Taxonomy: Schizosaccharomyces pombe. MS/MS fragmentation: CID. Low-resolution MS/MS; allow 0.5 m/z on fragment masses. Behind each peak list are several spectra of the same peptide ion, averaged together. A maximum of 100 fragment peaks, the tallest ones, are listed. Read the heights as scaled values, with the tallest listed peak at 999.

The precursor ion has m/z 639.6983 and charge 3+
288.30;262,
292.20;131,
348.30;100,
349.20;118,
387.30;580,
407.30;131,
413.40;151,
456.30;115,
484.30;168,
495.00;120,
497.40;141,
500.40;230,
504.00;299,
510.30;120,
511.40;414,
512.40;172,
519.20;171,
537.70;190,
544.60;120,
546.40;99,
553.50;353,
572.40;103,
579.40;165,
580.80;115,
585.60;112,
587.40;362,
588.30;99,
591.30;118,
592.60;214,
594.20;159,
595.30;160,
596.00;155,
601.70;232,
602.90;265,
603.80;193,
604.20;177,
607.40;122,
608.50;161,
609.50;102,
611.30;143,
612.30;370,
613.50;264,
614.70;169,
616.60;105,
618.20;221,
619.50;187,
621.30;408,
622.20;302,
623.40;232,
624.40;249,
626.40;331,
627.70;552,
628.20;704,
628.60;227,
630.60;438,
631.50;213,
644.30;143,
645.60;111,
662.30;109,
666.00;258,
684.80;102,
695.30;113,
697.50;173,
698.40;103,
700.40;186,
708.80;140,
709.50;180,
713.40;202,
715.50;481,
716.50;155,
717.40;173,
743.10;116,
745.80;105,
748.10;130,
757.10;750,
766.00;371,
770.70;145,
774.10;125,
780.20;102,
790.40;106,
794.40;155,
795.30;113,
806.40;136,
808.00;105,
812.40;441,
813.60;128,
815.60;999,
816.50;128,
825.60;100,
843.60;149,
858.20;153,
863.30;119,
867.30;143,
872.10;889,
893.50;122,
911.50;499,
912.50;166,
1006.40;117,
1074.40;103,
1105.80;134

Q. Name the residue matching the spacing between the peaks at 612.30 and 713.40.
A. Peak-to-peak difference 101.10; matches threonine (T), residue mass 101.05.

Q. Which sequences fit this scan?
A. {"IADALQTVVYQAGSIVIR": "near certain"}

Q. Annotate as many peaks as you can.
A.
y2 288.30
y3 387.30
b9 2+ or a5 456.30
b5 484.30
y4 500.40
y9 2+ 504.00
y10 2+ 553.50
y5 587.40
y5 isotope 588.30
b6-NH3 595.30
y11 2+ 602.90
b6 612.30
b13 2+ 666.00
b14 2+ 709.50
b7 713.40
y7 715.50
y7 isotope 716.50
y13 2+ 717.40
b15-H2O 2+ 757.10
b15 2+ 766.00
y14 2+ 774.10
b8 812.40
b8 isotope 813.60
b16 2+ 815.60
y8 843.60
b17 2+ 872.10
b9 911.50
b9 isotope 912.50

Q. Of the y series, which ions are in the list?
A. y2, y3, y4, y5, y7, y8, y9, y10, y11, y13 and y14.

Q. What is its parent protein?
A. cAMP-dependent protein kinase regulatory subunit (cgs1, P36600), residues 290 to 307.